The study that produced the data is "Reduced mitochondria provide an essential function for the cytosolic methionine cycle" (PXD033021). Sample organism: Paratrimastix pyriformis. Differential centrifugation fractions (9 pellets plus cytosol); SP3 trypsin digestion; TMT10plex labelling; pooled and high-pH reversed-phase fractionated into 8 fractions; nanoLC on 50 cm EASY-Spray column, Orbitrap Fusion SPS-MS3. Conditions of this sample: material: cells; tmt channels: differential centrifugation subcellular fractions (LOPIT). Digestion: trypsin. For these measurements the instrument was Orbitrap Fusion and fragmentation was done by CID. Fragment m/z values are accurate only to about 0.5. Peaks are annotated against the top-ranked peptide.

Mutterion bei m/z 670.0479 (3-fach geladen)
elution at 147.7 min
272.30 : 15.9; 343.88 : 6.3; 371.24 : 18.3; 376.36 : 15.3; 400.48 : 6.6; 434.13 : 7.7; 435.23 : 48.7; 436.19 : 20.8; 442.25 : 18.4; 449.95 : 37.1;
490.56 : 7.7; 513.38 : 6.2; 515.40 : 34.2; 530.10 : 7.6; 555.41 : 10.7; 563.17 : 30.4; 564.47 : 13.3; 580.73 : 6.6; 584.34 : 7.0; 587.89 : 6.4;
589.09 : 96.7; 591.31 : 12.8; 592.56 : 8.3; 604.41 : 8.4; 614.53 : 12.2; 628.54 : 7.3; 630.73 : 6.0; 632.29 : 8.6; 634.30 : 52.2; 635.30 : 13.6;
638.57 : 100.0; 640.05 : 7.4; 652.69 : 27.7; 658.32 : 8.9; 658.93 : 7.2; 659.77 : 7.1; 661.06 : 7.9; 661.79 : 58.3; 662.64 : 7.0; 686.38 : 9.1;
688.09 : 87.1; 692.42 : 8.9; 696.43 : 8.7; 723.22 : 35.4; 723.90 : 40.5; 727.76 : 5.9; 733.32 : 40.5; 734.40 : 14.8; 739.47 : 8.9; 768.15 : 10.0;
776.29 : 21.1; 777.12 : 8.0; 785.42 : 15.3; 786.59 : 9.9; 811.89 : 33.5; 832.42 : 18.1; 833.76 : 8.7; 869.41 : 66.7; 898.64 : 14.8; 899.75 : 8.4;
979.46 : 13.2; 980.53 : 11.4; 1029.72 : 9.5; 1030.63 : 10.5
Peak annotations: 435.23 -> y3, 513.38 -> b3, 515.40 -> b8^2, 563.17 -> y4, 584.34 -> b4, 589.09 -> b9^2, 634.30 -> y5, 635.30 -> y5 isotope, 638.57 -> b10^2, 688.09 -> b11^2, 723.90 -> b12^2, 733.32 -> y6, 734.40 -> y6 isotope, 739.47 -> y13-18^2, 785.42 -> b6, 786.59 -> b6 isotope, 832.42 -> y7, 869.41 -> b14^2, 898.64 -> b7, 899.75 -> b7 isotope, 979.46 -> y8
Peptide: [TMT6plex]-AVIASNIMFVVAQYPR
Estimated probability: 99%
Share of listed intensity explained: 56%
Bonds covered: 11 of 15
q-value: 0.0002
From protein: Ribosomal protein L19 (PAPYR_10548, A0ABQ8U7J0)
Position in protein: 522-537
Protein's organism: Paratrimastix pyriformis
Order not fixed by the main ion series: A1-I3, S5-N6, P15-R16